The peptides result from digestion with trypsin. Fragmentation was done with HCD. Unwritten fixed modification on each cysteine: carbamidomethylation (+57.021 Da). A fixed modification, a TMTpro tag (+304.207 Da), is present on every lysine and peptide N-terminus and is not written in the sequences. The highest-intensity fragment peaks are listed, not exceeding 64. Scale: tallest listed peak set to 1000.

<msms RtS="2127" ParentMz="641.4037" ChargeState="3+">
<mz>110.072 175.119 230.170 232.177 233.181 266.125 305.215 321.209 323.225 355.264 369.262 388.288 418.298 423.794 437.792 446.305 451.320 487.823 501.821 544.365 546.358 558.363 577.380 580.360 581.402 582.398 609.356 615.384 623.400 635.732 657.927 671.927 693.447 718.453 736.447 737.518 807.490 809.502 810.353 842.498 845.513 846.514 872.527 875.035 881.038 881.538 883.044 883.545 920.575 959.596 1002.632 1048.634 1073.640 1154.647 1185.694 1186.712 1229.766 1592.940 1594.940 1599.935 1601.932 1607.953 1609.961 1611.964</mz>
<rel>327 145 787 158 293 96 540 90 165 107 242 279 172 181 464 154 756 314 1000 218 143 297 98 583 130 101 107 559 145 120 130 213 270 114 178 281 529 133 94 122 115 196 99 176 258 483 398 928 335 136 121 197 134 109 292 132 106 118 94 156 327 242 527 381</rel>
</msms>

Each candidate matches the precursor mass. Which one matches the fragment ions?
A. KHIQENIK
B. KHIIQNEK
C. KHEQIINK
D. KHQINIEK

D, KHQINIEK.

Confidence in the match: 99%
Marked peaks: 110.072 = immonium H | 266.125 = HQ internal | 305.215 = intact tag | 369.262 = b1^2+ | 437.792 = b2^2+ | 451.320 = y1 | 501.821 = b3^2+ | 558.363 = b4^2+ | 580.360 = y2 | 615.384 = b5^2+ | 635.732 = precursor-NH3^3+ | 671.927 = b6^2+ | 693.447 = y3 | 736.447 = b7^2+ | 737.518 = b1 | 807.490 = y4 | 920.575 = y5 | 1002.632 = b3 | 1048.634 = y6 | 1185.694 = y7 | 1229.766 = b5